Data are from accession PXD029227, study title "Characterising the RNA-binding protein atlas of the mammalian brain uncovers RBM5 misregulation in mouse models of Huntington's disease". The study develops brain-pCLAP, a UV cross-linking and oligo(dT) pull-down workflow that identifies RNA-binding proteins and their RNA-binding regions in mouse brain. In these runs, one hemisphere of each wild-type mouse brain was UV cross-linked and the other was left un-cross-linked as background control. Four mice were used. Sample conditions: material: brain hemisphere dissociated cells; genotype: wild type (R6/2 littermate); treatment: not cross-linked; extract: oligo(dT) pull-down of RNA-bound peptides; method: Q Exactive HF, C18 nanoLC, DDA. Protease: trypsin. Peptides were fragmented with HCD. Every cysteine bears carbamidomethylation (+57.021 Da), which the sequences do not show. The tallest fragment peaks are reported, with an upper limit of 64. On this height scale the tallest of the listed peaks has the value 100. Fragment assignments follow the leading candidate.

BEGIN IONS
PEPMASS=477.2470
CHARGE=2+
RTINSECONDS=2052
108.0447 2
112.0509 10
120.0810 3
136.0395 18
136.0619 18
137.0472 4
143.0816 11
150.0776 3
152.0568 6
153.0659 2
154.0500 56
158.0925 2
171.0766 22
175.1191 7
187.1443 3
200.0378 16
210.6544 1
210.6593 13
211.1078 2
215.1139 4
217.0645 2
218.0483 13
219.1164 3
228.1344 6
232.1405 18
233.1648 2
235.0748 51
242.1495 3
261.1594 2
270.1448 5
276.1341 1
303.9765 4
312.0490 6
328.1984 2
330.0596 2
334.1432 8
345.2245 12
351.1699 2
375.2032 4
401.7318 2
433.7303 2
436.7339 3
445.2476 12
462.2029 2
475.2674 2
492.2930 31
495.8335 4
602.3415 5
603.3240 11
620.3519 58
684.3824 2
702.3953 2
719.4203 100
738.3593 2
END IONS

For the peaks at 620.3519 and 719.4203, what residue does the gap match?
Subtraction gives 99.0684, which matches the residue mass of valine (V) (99.0684).

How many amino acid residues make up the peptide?
Length: 8 residues.

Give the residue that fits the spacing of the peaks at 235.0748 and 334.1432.
The spacing comes out at 99.0684. That corresponds to valine (V), residue mass 99.0684.

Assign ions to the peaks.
{"120.0810": "F immonium", "158.0925": "y1-NH3", "171.0766": "b2-CH4SO", "175.1191": "y1", "215.1139": "y2-NH3", "217.0645": "b2-H2O", "228.1344": "VQ internal", "232.1405": "y2", "233.1648": "FI-CO internal", "235.0748": "b2", "261.1594": "FI internal", "270.1448": "b3-CH4SO", "276.1341": "QF internal", "328.1984": "y3-NH3", "334.1432": "b3", "345.2245": "y3", "375.2032": "VQF internal", "401.7318": "y7-CH4SO 2+", "433.7303": "y7 2+", "445.2476": "precursor-CH4SO 2+", "462.2029": "b4", "475.2674": "y4-NH3", "492.2930": "y4", "603.3240": "y5-NH3", "620.3519": "y5", "702.3953": "y6-NH3", "719.4203": "y6"}

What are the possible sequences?
SM(ox)VQFIGR
P(correct): 99%

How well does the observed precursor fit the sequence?
theoretical_mz=477.2473; error=-0.6 ppm.

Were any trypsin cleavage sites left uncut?
No missed cleavages.

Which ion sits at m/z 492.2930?
The ion y4 gives the peak at m/z 492.2930; it corresponds to the last 4 residues (FIGR), charge 1+.

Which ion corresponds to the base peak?
m/z: 719.4203 | Ion: y6 | Description: the last 6 residues (VQFIGR), charge 1+